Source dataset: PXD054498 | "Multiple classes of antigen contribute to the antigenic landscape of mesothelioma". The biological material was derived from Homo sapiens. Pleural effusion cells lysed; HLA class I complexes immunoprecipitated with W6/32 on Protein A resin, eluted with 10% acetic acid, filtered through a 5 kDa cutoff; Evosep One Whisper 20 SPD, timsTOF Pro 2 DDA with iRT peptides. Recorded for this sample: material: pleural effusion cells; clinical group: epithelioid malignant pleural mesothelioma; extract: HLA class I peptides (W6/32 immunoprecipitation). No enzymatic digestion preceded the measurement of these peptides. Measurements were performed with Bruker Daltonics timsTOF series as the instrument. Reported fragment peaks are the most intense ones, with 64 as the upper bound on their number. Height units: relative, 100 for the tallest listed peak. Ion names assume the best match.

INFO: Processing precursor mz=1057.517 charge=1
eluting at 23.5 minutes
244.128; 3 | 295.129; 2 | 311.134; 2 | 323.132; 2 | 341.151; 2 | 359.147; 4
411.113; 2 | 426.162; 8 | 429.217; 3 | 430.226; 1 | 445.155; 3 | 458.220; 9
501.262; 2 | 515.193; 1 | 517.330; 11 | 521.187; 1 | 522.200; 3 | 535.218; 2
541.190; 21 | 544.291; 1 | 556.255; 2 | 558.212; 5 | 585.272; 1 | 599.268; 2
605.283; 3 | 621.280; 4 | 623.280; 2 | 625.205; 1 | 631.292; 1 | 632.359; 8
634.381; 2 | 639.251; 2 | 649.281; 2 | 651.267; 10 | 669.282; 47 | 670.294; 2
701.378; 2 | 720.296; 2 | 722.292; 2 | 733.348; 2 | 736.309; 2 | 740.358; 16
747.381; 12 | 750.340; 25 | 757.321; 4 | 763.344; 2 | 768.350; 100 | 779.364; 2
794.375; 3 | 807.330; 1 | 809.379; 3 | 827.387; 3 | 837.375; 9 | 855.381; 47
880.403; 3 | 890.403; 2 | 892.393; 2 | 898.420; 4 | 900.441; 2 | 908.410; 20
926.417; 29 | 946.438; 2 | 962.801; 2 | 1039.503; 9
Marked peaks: 244.128 [int DK], 311.134 [b2], 359.147 [int DDK], 426.162 [b3], 430.226 [int DKVS], 458.220 [int DDKV], 517.330 [y5], 541.190 [b4], 632.359 [y6], 651.267 [b5-H2O], 669.282 [b5], 670.294 [b5 isotope], 740.358 [a6], 747.381 [y7], 750.340 [b6-H2O], 768.350 [b6], 827.387 [a7], 837.375 [b7-H2O], 855.381 [b7], 898.420 [a8], 908.410 [b8-H2O], 926.417 [b8], 1039.503 [precursor-H2O]
Sequence: FYDDKVSAL
Reliability: 99%
Calculated monoisotopic mass: 1056.5128 Da | Intensity explained: 82% | Bond coverage: 7 of 8 | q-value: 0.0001 | Organism: Homo sapiens | Measured neutral mass: 1056.510 Da